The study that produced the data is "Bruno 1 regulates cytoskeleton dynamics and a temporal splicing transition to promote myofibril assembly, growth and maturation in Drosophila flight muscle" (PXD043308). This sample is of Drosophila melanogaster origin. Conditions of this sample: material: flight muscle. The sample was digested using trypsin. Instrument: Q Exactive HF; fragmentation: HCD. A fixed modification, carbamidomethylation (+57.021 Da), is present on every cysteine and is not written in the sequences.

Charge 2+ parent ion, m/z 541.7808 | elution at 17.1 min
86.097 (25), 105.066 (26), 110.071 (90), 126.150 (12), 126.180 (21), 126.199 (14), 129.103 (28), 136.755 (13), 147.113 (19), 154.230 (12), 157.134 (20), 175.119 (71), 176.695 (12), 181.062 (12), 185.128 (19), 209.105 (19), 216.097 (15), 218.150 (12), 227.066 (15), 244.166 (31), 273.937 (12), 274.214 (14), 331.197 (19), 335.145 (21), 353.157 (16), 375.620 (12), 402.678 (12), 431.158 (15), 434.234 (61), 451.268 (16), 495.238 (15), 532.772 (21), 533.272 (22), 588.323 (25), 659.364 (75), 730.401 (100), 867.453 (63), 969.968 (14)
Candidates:
1. SQHAAHYIR (confident, 99%)
Molecular formula: C47H71N17O13
Calculated monoisotopic mass: 1081.5417 Da
Mass error: +4.9 ppm
Share of listed intensity explained: 64%
Bonds covered: 6 of 8
Protein's organism: Drosophila melanogaster
Neutral mass: 1081.547 Da
Order not shown by the fragments: S1-Q2, Y7-I8
Assigned peaks: {"y6": 730.401, "imm(H)": 110.071, "y5": 659.364, "y1": 175.119, "y7": 867.453, "y7²⁺": 434.234, "y4": 588.323, "imm(L/I)": 86.097, "prec-NH3²⁺": 533.272, "prec-H2O²⁺": 532.772, "b3-H2O": 335.145, "int HA": 209.105, "b3": 353.157, "y3": 451.268, "b2": 216.097, "b5": 495.238}